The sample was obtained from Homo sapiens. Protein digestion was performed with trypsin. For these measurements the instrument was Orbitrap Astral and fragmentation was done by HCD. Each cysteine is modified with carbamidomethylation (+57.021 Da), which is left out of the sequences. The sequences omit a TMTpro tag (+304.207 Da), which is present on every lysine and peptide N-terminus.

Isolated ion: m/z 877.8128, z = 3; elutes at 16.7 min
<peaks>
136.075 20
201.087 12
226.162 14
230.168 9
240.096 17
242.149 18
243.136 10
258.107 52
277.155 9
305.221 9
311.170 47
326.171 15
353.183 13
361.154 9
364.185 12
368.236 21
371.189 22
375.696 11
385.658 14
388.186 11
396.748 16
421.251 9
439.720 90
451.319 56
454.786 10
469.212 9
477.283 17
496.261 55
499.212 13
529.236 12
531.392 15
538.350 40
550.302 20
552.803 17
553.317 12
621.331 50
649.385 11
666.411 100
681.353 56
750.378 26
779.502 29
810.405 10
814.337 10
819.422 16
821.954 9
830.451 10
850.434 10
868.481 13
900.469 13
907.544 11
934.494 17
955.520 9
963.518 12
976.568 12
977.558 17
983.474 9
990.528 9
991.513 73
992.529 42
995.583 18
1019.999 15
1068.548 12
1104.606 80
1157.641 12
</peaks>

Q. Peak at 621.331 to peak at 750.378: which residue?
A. Taking the difference yields 129.047, in agreement with glutamate (E), residue mass 129.043.

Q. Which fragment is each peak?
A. 666.41: y3 | 1104.61: b7 | 991.51: b6 | 451.32: y1 | 621.33: b3 | 538.35: y2 | 779.50: y4 | 750.38: b4 | 371.19: internal EQI | 136.08: immonium Y | 550.30: b2 | 977.56: y6-NH3 | 226.16: y1++ | 353.18: internal EQI-H2O | 1157.64: y7 | 963.52: a6 | 364.19: internal IYS | 976.57: y6-H2O | 649.39: y3-NH3 | 907.54: y5

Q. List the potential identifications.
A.
- NMAEQIIQEIYSQIQSK (99%)

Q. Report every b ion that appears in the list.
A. b2, b3, b4, b6 and b7.